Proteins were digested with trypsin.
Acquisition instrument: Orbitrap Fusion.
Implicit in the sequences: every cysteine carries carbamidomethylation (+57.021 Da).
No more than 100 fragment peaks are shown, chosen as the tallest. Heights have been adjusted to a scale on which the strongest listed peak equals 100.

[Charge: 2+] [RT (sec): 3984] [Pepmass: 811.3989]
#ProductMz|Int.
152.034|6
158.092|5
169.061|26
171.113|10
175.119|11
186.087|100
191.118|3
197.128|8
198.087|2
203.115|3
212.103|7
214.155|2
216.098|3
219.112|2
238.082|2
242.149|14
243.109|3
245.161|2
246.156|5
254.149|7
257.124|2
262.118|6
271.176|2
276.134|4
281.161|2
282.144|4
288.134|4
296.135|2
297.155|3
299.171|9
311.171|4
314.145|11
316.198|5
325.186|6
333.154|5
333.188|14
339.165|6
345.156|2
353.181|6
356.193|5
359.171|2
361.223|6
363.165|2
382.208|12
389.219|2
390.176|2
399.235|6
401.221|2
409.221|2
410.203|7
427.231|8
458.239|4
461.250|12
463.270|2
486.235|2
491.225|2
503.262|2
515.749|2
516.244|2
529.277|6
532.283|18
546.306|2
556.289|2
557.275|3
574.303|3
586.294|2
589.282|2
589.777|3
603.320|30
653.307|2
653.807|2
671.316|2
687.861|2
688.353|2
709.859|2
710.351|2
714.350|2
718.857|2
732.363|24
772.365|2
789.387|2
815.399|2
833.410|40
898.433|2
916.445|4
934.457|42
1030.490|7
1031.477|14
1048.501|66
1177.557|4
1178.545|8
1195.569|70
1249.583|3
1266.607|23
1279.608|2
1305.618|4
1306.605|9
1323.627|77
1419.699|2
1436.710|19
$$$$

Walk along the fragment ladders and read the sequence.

The precursor ion (m/z 811.3989, charge 2+) has a neutral mass of 1620.783 Da.

Take water plus a proton (19.018) as the start and read the y series from the C-terminus:
y1 175.119: +156.101 = R
y2 246.156: +71.037 = A
y3 333.188: +87.032 = S
y4 461.250: +128.062 = Q
y5 532.283: +71.033 = A
y6 603.320: +71.037 = A
y7 732.363: +129.043 = E
y8 833.410: +101.047 = T
y9 934.457: +101.047 = T
y10 1048.501: +114.044 = N
y11 1195.569: +147.068 = F
y12 1266.607: +71.038 = A
y13 1323.627: +57.020 = G
y14 1436.710: +113.083 = L/I
Whole peptide (MH+) minus the last y ion: 185.08 = a gap consistent with A + N, or G + Q

From a start of one proton (1.007), the b ions read from the N-terminal end:
b2 186.087: +185.080 = a gap consistent with A + N, or G + Q
b3 299.171: +113.084 = L/I
b4 356.193: +57.022 = G
b5 427.231: +71.038 = A
b6 574.303: +147.072 = F
b8 789.387: +215.084 = a gap consistent with N + T, or Q + S

So far the sequence reads [gap 185.080]LGAFNTTEAAQSAR, with masses in place of the unread parts. Mass does not tell L from I, so L stands for either.

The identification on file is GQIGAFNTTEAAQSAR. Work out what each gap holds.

The gap of 185.080 is GQ, calculated 185.080.
Peptide mass: 1620.786 Da (calculated).

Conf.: 99%
Peak labels: 175.119 y1; 246.156 y2; 333.188 y3; 461.250 y4; 532.283 y5; 603.320 y6; 732.363 y7; 833.410 y8; 934.457 y9; 1048.501 y10; 1195.569 y11; 1266.607 y12; 1323.627 y13; 1436.710 y14; 718.857 y14²⁺; 186.087 b2; 299.171 b3; 356.193 b4; 427.231 b5; 574.303 b6; 789.387 b8; 586.294 y6-NH3; 714.350 y7-H2O; 815.399 y8-H2O; 916.445 y9-H2O; 1030.490 y10-H2O; 1031.477 y10-NH3; 515.749 y10-H2O²⁺; 516.244 y10-NH3²⁺; 1177.557 y11-H2O; 1178.545 y11-NH3; 589.282 y11-H2O²⁺; 589.777 y11-NH3²⁺; 1249.583 y12-NH3; 1305.618 y13-H2O; 1306.605 y13-NH3; 653.307 y13-H2O²⁺; 653.807 y13-NH3²⁺; 709.859 y14-H2O²⁺; 710.351 y14-NH3²⁺; 169.061 b2-NH3; 281.161 b3-H2O; 282.144 b3-NH3; 339.165 b4-NH3; 409.221 b5-H2O; 410.203 b5-NH3; 556.289 b6-H2O; 557.275 b6-NH3; 671.316 b7-NH3; 772.365 b8-NH3; 158.092 a2; 271.176 a3; 399.235 a5; 546.306 a6; 171.113 internal-IG; 191.118 internal-AF-CO; 198.087 internal-NT-H2O; 214.155 internal-QI-CO; 216.098 internal-NT; 219.112 internal-AF; 242.149 internal-QI; 262.118 internal-FN; 276.134 internal-GAF; 333.154 internal-AFN; 345.156 internal-FNT-H2O; 363.165 internal-FNT; 389.219 internal-IGAF; 390.176 internal-GAFN